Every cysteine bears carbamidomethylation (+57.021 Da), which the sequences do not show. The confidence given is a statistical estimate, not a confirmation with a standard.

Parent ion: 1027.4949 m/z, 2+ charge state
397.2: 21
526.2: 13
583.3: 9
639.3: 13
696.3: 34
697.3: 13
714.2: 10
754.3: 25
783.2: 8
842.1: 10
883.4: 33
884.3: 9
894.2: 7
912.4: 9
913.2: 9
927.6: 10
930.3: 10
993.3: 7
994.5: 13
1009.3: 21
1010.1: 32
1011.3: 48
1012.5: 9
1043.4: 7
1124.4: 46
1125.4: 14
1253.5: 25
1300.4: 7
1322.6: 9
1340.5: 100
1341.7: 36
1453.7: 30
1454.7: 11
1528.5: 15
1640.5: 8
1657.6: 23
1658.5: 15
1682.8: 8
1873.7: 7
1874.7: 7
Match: ELETQISELQEDLESER[Label:13C(6)], probability 99%
Mods: a heavy SILAC label on R17
Calculated mass: 2052.9795 Da
Precursor error: -2.0 ppm
Matched intensity: 89%
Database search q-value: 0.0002
From protein: Myosin-9 (Myh9, Q8VDD5)
Taxon: Mus musculus
Residues the ladder does not order: E1-E3, T4-Q5, S15-E16
Peak labels: 397.2 y3; 526.2 y4; 639.3 y5; 754.3 y6; 883.4 y7; 1011.3 y8; 1124.4 y9; 1253.5 y10; 1340.5 y11; 1453.7 y12; 1682.8 y14; 842.1 y14++; 714.2 b6; 930.3 b8; 1043.4 b9; 1300.4 b11; 1528.5 b13; 1657.6 b14; 1873.7 b16; 993.3 y8-H2O; 994.5 y8-NH3; 1322.6 y11-H2O; 583.3 b5-H2O; 696.3 b6-H2O; 783.2 b7-H2O; 912.4 b8-H2O; 913.2 b8-NH3; 1640.5 b14-NH3; 884.3 y7 M+1; 1012.5 y8 M+1; 1125.4 y9 M+1; 1341.7 y11 M+1; 1454.7 y12 M+1; 1658.5 b14 M+1; 1874.7 b16 M+1

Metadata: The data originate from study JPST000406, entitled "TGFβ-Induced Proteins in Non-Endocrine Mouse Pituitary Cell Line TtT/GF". Taxon: Mus musculus. Sample conditions: strain: TtT/GF; material: cultured cells; silac mix: vehicle (light) and TGFβ (heavy); fraction: fraction 3. Protein cleavage by trypsin. Spectra from LTQ Orbitrap. MS2 resolution: low (0.5 m/z tolerance).